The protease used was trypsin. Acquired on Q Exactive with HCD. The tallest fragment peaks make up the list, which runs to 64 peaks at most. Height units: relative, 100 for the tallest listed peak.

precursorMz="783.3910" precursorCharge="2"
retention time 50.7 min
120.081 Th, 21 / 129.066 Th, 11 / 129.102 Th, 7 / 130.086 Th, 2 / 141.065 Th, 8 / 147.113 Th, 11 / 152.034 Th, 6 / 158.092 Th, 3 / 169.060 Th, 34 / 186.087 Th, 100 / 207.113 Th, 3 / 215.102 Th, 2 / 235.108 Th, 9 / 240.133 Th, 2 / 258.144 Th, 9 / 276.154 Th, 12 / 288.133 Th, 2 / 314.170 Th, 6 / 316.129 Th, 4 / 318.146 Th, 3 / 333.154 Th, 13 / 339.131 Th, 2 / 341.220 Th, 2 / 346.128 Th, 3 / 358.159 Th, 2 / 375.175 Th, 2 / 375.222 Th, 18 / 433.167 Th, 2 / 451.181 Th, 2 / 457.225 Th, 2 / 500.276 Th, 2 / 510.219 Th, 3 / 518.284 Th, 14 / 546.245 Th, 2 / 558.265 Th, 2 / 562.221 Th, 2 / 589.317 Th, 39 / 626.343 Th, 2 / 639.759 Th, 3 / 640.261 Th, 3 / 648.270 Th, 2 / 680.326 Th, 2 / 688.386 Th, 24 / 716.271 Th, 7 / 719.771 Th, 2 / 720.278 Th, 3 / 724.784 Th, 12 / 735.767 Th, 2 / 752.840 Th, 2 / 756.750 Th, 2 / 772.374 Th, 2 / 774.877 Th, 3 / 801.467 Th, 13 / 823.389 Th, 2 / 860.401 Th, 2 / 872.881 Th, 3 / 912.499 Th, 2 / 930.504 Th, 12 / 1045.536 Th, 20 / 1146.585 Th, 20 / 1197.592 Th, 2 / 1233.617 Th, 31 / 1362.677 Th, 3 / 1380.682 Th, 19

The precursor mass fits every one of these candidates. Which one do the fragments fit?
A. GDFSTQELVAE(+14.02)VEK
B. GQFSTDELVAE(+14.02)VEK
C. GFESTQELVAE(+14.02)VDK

The answer is GQFSTDELVAE(+14.02)VEK, option B.

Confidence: 0.90
Annotated peaks:
120.081	immonium F
129.102	y1-H2O
130.086	y1-NH3
147.113	y1
158.092	a2
169.060	b2-NH3
186.087	b2
207.113	internal-FS-CO
215.102	internal-AE(+14.02)
235.108	internal-FS
258.144	y2-H2O
276.154	y2
314.170	internal-VAE(+14.02)
316.129	b3-NH3
333.154	b3
358.159	internal-DEL
375.222	y3
451.181	internal-FSTD
457.225	internal-DELV
518.284	y4
589.317	y5
688.386	y6
774.877	prec-NH3++
801.467	y7
912.499	y8-H2O
930.504	y8
1045.536	y9
1146.585	y10
1233.617	y11
1362.677	y12-H2O
1380.682	y12